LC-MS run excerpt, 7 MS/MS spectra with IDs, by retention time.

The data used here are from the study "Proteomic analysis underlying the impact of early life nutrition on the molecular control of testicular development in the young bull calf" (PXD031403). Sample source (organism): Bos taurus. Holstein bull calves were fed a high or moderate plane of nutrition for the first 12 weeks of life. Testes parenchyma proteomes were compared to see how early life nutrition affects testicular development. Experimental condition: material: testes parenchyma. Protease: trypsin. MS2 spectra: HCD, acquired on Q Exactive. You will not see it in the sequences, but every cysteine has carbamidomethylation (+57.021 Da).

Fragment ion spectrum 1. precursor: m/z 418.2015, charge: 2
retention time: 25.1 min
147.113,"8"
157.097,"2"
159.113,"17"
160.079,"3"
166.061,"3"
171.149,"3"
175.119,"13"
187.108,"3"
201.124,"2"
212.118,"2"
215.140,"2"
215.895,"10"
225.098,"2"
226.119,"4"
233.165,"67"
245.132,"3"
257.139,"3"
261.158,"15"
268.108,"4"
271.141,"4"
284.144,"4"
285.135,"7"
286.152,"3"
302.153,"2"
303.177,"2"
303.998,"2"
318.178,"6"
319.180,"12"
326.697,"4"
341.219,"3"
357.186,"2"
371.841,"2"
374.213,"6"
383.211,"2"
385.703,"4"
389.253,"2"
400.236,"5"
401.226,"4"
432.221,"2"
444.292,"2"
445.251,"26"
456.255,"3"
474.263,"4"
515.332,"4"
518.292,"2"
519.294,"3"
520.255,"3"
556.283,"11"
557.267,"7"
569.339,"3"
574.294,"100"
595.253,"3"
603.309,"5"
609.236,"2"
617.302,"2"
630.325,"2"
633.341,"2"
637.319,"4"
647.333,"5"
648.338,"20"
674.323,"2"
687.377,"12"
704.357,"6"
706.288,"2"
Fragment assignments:
  175.119 y1
  456.255 y4-H2O
  474.263 y4
  603.309 y5
  704.357 y6
Proposed sequence: MTEDALR, 90%
Elemental formula: C33H58N10O13S; Backbone bonds with an ion: 4 of 6
Likely also present: FIEAAQR, charge 2, m/z 417.73; its peaks: b2 261.158, y2 303.177, y3 374.213, y4 445.251, y5 574.294, y6 687.377

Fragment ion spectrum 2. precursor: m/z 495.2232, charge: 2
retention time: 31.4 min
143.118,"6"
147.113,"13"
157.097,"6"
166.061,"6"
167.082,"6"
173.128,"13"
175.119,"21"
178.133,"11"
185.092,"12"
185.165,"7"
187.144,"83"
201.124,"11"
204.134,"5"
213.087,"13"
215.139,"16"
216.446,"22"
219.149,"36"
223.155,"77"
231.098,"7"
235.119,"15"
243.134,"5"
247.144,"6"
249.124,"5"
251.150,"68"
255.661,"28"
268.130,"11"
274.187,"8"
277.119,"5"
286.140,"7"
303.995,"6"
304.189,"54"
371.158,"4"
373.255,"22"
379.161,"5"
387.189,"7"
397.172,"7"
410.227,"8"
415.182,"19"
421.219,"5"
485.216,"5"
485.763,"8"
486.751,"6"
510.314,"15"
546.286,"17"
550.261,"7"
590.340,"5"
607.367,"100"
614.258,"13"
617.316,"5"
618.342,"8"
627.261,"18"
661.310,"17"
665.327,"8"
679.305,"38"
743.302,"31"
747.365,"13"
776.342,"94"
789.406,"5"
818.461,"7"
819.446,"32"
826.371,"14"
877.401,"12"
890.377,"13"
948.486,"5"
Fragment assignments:
  175.119 y1
  219.149 a2
  247.144 b2
  421.219 y3-CH4SO
  485.216 y3
  550.261 y4-CH4SO
  614.258 y4
  679.305 y5-CH4SO
  743.302 y5
  826.371 y6-CH4SO
  890.377 y6
Proposed sequence: VFEEYM[Oxidation]R, 90%
Elemental formula: C44H64N10O14S; Backbone bonds with an ion: 5 of 6

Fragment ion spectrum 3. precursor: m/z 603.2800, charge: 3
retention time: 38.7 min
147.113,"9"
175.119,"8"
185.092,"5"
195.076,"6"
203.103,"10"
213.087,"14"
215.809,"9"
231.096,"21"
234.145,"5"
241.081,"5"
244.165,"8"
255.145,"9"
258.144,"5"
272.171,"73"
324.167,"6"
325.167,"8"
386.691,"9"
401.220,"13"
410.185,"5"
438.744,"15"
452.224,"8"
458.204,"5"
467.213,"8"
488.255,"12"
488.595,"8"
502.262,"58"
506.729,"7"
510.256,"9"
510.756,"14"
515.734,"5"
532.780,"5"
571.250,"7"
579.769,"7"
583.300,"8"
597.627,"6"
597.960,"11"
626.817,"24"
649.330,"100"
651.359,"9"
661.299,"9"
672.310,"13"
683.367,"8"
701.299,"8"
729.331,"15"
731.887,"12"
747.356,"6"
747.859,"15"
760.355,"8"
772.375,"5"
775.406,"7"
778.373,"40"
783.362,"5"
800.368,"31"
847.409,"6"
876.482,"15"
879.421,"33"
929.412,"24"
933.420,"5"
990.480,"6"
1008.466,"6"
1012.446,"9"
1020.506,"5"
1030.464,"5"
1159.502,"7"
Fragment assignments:
  175.119 y1
  203.103 int(ET-CO)
  213.087 int(ET-H2O)
  231.096 int(ET)
  255.145 y2-NH3
  272.171 y2
  324.167 b3
  325.167 y5++
  452.224 b4
  502.262 y4
  506.729 b10-H2O++
  515.734 b10++
  571.250 b11-H2O++
  649.330 y5
  672.310 b6
  729.331 b7
  772.375 a8
  778.373 y6
  800.368 b8
  879.421 y7
  929.412 b9
  1008.466 y8
  1012.446 b10-H2O
  1030.464 b10
  1159.502 b11
Proposed sequence: VSHQGYGAETEFTEPR, 99%
Elemental formula: C78H114N22O28; Backbone bonds with an ion: 11 of 15

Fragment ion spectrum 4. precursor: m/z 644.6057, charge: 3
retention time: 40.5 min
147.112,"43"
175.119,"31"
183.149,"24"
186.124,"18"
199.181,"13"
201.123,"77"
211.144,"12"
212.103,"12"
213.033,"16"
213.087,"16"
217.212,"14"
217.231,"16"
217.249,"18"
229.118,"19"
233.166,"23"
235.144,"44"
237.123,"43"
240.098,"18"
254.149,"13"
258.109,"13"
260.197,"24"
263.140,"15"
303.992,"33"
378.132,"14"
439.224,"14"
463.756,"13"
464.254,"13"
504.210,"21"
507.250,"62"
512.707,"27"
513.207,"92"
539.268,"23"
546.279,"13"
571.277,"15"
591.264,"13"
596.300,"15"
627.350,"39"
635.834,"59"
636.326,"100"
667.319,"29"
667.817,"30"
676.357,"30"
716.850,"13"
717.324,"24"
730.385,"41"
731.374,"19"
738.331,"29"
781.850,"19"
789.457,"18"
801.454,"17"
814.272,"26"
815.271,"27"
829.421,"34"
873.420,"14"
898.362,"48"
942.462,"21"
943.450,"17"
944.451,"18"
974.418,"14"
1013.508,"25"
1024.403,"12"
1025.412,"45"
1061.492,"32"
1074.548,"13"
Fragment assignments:
  147.112 y1
  201.123 y2-NH3
  213.087 b2-H2O
  378.132 b3
  591.264 y5
  738.331 y6
  898.362 y7
Proposed sequence: TEM[Oxidation]IQETGQCFDEEAK, 90%
Elemental formula: C78H122N20O33S2; Backbone bonds with an ion: 5 of 15

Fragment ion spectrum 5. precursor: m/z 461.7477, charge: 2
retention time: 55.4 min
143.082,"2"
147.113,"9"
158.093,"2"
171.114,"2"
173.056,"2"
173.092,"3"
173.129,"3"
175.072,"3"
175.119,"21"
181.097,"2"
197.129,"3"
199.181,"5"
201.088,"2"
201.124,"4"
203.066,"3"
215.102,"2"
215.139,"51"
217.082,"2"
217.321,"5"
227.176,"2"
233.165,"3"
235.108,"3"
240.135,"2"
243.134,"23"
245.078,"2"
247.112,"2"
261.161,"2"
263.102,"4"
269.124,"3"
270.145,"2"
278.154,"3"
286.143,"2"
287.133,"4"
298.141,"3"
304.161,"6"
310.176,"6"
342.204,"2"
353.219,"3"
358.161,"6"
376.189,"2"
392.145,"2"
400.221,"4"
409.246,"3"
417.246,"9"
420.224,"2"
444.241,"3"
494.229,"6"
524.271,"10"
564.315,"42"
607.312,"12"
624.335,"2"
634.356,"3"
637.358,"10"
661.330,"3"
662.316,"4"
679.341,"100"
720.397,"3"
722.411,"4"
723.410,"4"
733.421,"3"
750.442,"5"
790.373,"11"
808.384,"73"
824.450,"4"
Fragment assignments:
  147.113 y1
  173.056 b2
  286.143 b3
  310.176 y2
  409.246 y3
  524.271 y4
  637.358 y5
  733.421 y6-NH3
  750.442 y6
Proposed sequence: GDLIDVYK, 90%
Elemental formula: C42H67N9O14; Backbone bonds with an ion: 6 of 7

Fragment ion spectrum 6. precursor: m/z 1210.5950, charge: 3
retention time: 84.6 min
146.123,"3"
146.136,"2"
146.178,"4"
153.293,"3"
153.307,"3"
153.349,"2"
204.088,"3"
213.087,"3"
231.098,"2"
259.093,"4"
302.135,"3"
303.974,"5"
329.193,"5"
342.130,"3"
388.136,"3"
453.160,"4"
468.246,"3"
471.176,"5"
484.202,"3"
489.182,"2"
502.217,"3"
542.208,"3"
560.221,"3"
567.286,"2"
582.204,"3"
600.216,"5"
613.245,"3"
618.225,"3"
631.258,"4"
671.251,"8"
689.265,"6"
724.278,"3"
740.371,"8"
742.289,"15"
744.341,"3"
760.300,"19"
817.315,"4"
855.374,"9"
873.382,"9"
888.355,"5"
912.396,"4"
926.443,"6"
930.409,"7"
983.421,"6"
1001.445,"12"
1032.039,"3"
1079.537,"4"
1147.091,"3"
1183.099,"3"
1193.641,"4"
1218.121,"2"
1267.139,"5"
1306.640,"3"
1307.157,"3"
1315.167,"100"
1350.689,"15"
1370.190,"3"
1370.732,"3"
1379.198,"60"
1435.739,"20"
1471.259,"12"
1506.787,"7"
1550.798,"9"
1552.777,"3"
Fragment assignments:
  231.098 a2
  259.093 b2
  302.135 int(TEA)
  329.193 y3
  388.136 b3
  471.176 b4-H2O
  489.182 b4
  600.216 b5-H2O
  618.225 b5
  671.251 b6-H2O
  689.265 b6
  740.371 y8
  742.289 b7-H2O
  760.300 b7
  855.374 b8-H2O
  873.382 b8
  912.396 b9-H2O
  926.443 y10
  930.409 b9
  983.421 b10-H2O
  1001.445 b10
  1032.039 y21++
  1147.091 y23++
  1218.121 y25++
  1315.167 y27++
  1350.689 y28++
  1370.190 y29-H2O++
  1379.198 y29++
  1435.739 y30++
  1471.259 y31++
  1506.787 y32++
  1550.798 y16
Proposed sequence: EEETEAAIGAPPAATEGPETKPVLMALGEGPGAEGPR, 90%
Elemental formula: C155H249N41O57S; Backbone bonds with an ion: 16 of 36

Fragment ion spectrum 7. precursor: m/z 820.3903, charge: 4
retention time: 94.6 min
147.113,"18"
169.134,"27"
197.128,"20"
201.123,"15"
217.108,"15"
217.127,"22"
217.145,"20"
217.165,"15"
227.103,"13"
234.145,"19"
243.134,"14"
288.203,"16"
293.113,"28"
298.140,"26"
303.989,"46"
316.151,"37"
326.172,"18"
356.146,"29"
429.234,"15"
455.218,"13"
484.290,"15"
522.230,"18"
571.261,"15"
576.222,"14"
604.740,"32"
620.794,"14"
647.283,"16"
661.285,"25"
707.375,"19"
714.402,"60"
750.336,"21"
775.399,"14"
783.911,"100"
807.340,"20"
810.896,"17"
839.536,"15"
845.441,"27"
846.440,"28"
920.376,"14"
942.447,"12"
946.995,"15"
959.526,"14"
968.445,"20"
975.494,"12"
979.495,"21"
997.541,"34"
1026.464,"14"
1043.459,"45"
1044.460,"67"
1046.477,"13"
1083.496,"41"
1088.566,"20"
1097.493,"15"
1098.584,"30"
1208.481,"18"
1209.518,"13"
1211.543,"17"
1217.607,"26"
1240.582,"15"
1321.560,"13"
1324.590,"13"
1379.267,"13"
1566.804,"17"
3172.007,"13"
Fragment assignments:
  147.113 y1
  234.145 y2
  326.172 int(EVP)
  356.146 int(PEE)
  455.218 int(EVPE)
  484.290 y4
  576.222 b10++
  604.740 b11++
  661.285 b12++
  775.399 y14-NH3++
  783.911 y14++
  807.340 b14++
  979.495 y17++
  997.541 y9
  1098.584 y10
  1208.481 b11
  1321.560 b12
  1566.804 y14
Proposed sequence: M[Oxidation]GEDM[Oxidation]HTIGFGIYEVPEELTGQTNIHLSK, 90%
Elemental formula: C142H220N36O49S2; Backbone bonds with an ion: 10 of 28